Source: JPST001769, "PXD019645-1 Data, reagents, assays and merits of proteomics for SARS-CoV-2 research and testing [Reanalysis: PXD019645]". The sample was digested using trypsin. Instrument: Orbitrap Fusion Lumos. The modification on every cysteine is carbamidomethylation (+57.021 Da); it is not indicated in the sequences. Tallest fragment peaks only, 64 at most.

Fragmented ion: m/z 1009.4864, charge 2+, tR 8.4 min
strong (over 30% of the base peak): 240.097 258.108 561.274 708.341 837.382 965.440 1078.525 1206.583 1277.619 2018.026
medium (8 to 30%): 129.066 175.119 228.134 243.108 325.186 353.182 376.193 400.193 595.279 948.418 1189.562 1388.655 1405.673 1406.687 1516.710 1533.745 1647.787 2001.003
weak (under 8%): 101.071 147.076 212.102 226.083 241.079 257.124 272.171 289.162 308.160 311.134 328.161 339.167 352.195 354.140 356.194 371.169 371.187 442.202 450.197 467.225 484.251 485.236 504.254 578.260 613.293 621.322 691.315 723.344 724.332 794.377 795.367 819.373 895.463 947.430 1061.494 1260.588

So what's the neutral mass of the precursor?
The calculation (m/z − 1.00728) × 2 returns 2016.958 Da.

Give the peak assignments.
imm. Q (101.071), y1 (175.119), int. IN (228.134), b2-18 (240.097), b2-17 (241.079), int. NQ (243.108), int. QQ (257.124), b2 (258.108), y2 (289.162), int. QQA (328.161), b3-18 (353.182), int. QIN (356.194), int. NQQ (371.169), b3 (371.187), y3 (376.193), int. NQQA (442.202), b4-18 (467.225), int. QINQ (484.251), b4 (485.236), y4 (504.254), y5 (561.274), b5-18 (595.279), b5 (613.293), y6-17 (691.315), y6 (708.341), b6-18 (723.344), b6-17 (724.332), b7-18 (794.377), b7-17 (795.367), y7-18 (819.373), y7 (837.382), y8-18 (947.430), y8-17 (948.418), y8 (965.440), y9-17 (1061.494), y9 (1078.525), y10-17 (1189.562), y10 (1206.583), y11-17 (1260.588), y11 (1277.619), y12-17 (1388.655), y12 (1405.673), y12 isotope (1406.687), y13-17 (1516.710), y13 (1533.745), y14 (1647.787)

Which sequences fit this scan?
EQINQQAQLQEFGQSNR
P(correct): 99%

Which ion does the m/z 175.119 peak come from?
mz=175.119; ion=y1; description=the last residue (R), charge 1+

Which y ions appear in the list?
y1, y2, y3, y4, y5, y6, y7, y8, y9, y10, y11, y12, y13 and y14.

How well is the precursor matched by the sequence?
That is an error of -1.5 ppm, since the calculated m/z is 1009.4879.